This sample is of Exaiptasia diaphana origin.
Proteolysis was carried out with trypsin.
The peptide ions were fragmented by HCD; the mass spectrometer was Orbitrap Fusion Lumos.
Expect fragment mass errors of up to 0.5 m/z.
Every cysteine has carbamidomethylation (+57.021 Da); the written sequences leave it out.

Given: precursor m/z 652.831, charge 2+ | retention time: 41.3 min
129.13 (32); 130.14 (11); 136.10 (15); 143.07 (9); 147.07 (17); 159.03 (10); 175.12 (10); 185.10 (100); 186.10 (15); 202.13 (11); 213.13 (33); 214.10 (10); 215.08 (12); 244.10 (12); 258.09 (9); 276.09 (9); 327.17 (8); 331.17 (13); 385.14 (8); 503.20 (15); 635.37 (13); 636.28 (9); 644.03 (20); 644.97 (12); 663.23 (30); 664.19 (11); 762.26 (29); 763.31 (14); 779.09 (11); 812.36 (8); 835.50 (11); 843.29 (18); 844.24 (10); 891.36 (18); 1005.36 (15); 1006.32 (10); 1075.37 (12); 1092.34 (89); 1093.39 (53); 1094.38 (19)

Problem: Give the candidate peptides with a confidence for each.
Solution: LVSNEVCNLEK
P(correct): 99%

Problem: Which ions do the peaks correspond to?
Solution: 147.07 is y1, 276.09 is y2, 503.20 is y4, 663.23 is y5, 762.26 is y6, 891.36 is y7, 1005.36 is y8, 1092.34 is y9, 213.13 is b2, 129.13 is y1-H2O, 258.09 is y2-H2O, 1075.37 is y9-NH3, 185.10 is a2, 644.03 is p-H2O 2+, 664.19 is y5 13C, 763.31 is y6 13C, 1006.32 is y8 13C, 1093.39 is y9 13C

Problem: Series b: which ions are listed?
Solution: b2.

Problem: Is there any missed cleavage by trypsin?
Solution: Missed sites: 0.

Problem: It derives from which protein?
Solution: Peptidase S1 domain-containing protein (A0A913Y8P0), residues 231 to 241.

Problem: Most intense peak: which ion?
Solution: What appears at m/z 185.10 is a2, namely the first 2 residues (LV), charge 1+, minus CO.